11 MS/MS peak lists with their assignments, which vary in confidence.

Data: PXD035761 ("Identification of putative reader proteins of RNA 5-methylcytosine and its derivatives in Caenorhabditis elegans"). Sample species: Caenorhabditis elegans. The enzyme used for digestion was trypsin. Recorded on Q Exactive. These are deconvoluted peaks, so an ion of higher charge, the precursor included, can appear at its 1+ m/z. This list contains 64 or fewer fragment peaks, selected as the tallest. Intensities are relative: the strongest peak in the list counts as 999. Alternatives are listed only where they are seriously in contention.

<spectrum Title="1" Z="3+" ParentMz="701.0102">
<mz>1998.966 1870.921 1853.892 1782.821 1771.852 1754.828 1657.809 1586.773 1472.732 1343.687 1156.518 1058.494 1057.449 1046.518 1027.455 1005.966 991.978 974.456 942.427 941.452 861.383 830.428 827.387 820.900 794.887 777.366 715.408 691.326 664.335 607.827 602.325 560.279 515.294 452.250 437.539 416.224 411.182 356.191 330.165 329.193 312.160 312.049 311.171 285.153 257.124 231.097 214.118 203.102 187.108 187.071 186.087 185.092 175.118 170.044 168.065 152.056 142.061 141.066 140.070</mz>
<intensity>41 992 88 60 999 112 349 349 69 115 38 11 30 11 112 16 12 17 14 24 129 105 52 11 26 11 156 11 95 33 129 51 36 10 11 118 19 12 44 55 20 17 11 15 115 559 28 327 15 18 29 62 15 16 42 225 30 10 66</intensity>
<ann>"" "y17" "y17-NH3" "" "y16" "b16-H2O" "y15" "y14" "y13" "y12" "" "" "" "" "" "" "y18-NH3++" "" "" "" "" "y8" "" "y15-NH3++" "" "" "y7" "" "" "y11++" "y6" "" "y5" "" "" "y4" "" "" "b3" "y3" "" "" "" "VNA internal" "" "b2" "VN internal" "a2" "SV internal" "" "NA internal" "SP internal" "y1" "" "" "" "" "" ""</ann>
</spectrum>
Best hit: TEVNANEERLDDLSVSPGR
How sure: firm
Monoisotopic mass: 2100.0083 Da; Share of listed intensity explained: 78%; Source protein: Serine/threonine-protein kinase spk-1 (spk-1, Q03563); Residues: 348-366; Species: Caenorhabditis elegans

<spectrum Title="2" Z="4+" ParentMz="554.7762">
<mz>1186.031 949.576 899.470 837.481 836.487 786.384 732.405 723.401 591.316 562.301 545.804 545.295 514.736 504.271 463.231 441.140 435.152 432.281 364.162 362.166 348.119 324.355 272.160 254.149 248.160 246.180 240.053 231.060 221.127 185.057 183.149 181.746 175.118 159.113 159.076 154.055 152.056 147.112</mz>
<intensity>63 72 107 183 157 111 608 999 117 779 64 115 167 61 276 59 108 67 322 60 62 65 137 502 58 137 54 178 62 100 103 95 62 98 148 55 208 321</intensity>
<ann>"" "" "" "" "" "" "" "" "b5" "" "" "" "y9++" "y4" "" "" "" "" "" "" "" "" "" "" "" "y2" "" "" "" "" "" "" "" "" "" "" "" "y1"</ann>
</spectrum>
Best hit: DKVTFLENQLNSDAHEEVK
How sure: good
Monoisotopic mass: 2215.0757 Da; Share of listed intensity explained: 12%; Source protein: AMPK1_CBM domain-containing protein (CELE_F46H5.7, H2L049); Residues: 279-297; Species: Caenorhabditis elegans

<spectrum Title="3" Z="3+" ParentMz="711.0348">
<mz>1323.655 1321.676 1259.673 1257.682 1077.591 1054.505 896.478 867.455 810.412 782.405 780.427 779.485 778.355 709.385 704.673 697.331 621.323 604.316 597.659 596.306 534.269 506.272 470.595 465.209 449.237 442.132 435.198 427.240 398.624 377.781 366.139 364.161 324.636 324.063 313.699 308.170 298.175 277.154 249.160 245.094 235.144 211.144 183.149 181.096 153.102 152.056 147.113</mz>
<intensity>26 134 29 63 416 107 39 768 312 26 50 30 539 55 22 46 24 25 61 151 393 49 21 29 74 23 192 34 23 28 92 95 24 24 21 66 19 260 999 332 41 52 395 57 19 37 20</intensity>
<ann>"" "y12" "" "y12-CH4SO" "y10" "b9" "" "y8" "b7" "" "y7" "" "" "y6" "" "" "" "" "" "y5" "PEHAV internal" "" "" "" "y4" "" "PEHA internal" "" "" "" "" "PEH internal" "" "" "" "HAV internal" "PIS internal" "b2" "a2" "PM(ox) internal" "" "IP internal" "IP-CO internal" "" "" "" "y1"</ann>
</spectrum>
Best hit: YIPEHAVPM(ox)PISALFNSTK
How sure: firm
Monoisotopic mass: 2130.0820 Da; Share of listed intensity explained: 78%; Source protein: Nucleic acid-binding, OB-fold protein (CELE_D1007.8, Q9TXQ8); Residues: 6-24; Species: Caenorhabditis elegans

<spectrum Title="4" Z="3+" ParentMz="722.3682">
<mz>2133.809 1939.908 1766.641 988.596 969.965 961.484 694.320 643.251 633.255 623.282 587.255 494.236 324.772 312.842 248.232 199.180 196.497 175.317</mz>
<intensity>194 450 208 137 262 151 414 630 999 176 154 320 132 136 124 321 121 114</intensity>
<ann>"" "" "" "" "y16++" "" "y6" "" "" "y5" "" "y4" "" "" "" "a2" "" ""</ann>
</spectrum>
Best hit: LIFDRLENLEDIAEMSTR
How sure: tentative

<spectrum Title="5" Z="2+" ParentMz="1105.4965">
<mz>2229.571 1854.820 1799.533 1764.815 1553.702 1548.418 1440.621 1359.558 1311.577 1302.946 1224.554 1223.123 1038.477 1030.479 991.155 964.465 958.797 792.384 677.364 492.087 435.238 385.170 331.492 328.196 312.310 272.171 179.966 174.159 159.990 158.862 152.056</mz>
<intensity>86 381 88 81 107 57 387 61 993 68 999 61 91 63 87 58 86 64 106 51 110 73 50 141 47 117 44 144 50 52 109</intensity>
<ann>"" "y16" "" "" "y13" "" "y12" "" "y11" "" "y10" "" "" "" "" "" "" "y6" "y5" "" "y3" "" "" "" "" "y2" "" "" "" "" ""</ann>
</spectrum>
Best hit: AGGGIGDELESPYGDDLEYPR
How sure: good
Monoisotopic mass: 2208.9811 Da; Share of listed intensity explained: 66%

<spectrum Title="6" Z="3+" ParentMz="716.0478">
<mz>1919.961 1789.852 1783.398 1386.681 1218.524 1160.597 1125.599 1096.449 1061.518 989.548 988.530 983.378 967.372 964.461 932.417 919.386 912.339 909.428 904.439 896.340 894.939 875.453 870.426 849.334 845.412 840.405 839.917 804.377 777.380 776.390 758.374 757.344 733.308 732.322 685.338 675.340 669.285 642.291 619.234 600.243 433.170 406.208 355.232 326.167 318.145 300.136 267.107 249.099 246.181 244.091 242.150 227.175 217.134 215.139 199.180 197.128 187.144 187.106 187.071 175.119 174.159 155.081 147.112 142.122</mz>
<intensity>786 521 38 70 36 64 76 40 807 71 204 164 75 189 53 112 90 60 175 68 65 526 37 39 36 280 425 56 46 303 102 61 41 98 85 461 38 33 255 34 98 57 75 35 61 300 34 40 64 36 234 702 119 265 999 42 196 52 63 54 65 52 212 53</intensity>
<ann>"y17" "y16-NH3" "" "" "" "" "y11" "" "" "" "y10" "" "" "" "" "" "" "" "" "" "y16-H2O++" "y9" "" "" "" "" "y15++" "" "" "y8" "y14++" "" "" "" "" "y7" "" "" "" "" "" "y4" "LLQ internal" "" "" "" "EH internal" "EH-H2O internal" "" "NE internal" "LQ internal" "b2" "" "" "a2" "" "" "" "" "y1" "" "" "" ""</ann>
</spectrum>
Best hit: ILLQYFNEHIVTPATSGSR
How sure: firm
Monoisotopic mass: 2145.1219 Da; Share of listed intensity explained: 54%; Source protein: ATPase family AAA domain-containing protein 3 (atad-3, Q20748); Residues: 481-499; Species: Caenorhabditis elegans

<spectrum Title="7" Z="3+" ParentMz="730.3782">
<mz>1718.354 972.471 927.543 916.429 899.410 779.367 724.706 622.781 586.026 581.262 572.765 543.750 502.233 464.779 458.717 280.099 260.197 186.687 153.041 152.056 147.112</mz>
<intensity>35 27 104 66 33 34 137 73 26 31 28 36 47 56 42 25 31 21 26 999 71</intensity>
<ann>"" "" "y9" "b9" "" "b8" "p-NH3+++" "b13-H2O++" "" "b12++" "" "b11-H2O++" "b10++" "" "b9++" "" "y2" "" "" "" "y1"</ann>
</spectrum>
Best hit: (pyro)-QTASHTGIHSTGTPGITALDIK
How sure: good
Monoisotopic mass: 2188.1124 Da; Share of listed intensity explained: 34%; Source protein: Pre-mRNA-processing factor 19 (prp-19, Q10051); Residues: 199-220; Species: Caenorhabditis elegans

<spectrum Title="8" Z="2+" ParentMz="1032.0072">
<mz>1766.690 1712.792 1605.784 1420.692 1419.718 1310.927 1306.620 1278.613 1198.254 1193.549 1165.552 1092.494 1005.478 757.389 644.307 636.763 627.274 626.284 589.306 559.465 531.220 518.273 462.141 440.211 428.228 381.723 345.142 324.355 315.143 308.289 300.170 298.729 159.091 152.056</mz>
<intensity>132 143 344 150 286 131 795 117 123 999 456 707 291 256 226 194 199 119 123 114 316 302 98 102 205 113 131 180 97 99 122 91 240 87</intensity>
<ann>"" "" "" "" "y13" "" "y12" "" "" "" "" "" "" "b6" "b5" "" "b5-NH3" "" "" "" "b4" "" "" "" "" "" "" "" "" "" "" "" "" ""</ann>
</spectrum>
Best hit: QIC(cam)ELIKSAINDADSETR
How sure: tentative

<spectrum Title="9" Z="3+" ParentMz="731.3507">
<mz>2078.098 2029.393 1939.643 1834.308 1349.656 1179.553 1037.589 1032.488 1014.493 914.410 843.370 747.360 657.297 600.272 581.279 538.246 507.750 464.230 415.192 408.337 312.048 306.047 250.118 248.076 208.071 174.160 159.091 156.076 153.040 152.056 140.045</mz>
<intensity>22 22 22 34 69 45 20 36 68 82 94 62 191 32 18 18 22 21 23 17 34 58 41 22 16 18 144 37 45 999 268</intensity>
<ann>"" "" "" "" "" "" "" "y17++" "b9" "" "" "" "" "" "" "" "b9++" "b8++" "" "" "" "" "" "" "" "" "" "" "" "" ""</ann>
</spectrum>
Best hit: KSTHETRSSQSFNC(cam)NRPR
How sure: tentative

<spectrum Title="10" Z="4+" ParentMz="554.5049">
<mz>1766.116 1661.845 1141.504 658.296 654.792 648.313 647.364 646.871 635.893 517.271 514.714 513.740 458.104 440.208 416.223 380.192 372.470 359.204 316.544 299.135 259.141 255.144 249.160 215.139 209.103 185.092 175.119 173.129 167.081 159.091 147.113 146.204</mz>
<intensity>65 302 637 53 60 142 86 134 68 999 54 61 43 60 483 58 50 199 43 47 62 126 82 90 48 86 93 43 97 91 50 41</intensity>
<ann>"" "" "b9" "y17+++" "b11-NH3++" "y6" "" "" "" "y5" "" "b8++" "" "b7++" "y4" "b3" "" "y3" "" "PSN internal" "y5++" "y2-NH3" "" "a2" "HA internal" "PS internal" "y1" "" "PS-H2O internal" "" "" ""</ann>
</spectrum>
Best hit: IEHAHYQFDPSNQMTGSPR
How sure: firm
Monoisotopic mass: 2213.9912 Da; Share of listed intensity explained: 75%; Source protein: Mediator of RNA polymerase II transcription subunit 13 (let-19, Q93442); Residues: 756-774; Species: Caenorhabditis elegans

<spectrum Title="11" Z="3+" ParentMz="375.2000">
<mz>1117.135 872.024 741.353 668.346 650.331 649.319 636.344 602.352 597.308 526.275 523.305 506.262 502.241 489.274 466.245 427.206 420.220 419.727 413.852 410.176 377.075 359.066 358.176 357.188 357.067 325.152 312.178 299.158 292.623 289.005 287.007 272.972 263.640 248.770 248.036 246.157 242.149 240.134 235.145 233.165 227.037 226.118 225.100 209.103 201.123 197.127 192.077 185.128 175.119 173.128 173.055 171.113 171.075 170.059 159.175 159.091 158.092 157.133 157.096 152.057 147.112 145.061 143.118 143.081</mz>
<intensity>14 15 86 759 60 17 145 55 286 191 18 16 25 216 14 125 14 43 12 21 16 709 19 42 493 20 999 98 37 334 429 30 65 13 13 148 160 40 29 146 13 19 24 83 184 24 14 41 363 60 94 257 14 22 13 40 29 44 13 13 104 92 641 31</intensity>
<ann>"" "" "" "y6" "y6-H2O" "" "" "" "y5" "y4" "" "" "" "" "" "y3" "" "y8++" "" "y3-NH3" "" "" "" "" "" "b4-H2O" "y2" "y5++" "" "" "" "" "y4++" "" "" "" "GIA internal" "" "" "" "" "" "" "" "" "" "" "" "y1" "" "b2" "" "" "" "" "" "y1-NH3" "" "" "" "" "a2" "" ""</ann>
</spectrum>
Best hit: GDLGIAAVDHR
How sure: firm
Monoisotopic mass: 1122.5782 Da; Share of listed intensity explained: 41%; Source protein: DNA replication licensing factor mcm-4 (mcm-4, Q95XQ8); Residues: 75-85; Species: Caenorhabditis elegans